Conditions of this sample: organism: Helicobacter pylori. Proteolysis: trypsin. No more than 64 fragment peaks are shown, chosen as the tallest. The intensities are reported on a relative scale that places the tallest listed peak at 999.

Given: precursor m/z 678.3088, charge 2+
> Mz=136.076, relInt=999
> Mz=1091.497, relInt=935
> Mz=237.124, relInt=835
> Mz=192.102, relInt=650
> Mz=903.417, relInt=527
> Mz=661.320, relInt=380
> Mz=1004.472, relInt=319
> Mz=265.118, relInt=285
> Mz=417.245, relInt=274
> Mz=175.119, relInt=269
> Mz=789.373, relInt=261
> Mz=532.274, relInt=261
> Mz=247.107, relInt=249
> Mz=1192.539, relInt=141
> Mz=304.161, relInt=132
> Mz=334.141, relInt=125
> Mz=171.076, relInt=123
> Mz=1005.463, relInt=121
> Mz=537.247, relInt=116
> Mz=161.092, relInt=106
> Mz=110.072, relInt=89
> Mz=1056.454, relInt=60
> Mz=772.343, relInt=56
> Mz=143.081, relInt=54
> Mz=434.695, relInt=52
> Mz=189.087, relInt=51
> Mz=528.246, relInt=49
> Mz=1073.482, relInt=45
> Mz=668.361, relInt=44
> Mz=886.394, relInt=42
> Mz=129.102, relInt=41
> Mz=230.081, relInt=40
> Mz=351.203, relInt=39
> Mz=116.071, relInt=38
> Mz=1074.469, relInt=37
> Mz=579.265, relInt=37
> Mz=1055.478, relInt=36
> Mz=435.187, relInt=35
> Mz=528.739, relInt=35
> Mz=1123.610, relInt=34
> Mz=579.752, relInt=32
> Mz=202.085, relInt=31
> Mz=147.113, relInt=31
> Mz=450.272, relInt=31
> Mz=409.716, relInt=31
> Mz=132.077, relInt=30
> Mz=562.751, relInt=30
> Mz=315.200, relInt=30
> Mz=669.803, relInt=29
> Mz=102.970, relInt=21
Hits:
* YTSTNQEDLER (99%)
PTMs: none; Chemical formula: C55H86N16O24; Monoisotopic mass: 1354.6001 Da; Precursor error: +2.2 ppm; Matched intensity: 79%
Explained peaks:
| m/z | ion |
|---|---|
| 136.076 | imm. Y |
| 1091.497 | y9 |
| 237.124 | a2 |
| 903.417 | y7 |
| 661.320 | y5 |
| 1004.472 | y8 |
| 265.118 | b2 |
| 417.245 | y3 |
| 175.119 | y1 |
| 789.373 | y6 |
| 532.274 | y4 |
| 247.107 | b2-18 |
| 1192.539 | y10 |
| 304.161 | y2 |
| 334.141 | b3-18 |
| 171.076 | internal-TS-18 |
| 537.247 | y9-18^2 |
| 161.092 | internal-TS-28 |
| 772.343 | y6-17 |
| 189.087 | internal-TS |
| 1073.482 | y9-18 |
| 886.394 | y7-17 |
| 1074.469 | y9-17 |
| 435.187 | b4-18 |